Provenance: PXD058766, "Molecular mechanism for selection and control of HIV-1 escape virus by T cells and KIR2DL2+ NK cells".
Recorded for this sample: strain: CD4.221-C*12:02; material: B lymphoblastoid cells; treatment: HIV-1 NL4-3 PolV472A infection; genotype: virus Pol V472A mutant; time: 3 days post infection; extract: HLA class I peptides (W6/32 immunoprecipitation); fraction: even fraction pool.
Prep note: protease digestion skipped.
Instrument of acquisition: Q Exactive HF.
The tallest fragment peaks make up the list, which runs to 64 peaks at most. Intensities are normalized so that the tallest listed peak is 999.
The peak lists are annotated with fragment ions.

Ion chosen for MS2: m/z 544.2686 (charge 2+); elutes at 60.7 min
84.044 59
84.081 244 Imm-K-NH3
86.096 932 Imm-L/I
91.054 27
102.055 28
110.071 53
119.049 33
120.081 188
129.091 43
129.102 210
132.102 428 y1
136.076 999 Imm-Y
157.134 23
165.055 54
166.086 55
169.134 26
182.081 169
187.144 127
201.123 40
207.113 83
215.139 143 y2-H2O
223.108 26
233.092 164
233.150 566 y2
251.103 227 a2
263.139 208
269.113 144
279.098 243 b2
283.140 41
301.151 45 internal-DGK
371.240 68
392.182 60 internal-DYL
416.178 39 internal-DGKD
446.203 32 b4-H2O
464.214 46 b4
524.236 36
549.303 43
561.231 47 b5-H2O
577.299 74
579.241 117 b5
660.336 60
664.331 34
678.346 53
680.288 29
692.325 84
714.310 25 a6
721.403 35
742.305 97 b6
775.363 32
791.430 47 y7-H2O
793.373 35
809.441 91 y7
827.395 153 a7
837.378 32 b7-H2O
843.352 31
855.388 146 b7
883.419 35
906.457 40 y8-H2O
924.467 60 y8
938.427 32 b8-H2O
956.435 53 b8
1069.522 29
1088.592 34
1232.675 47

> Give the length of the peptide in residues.
Number of residues: 9.

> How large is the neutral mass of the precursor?
Multiplying (m/z − 1.00728) by 2 gives a neutral mass of 1086.523 Da.

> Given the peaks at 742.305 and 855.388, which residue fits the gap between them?
Between the peaks lies a gap of 113.083, matching leucine or isoleucine (L/I), for which the residue mass is 113.084.

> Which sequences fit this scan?
YDGKDYLTL (confidence 99%)

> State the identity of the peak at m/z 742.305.
The m/z 742.305 peak is b6, meaning the first 6 residues (YDGKDY), charge 1+.

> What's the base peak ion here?
Ion: Imm-Y. m/z: 136.076. Corresponds to the immonium ion of tyrosine.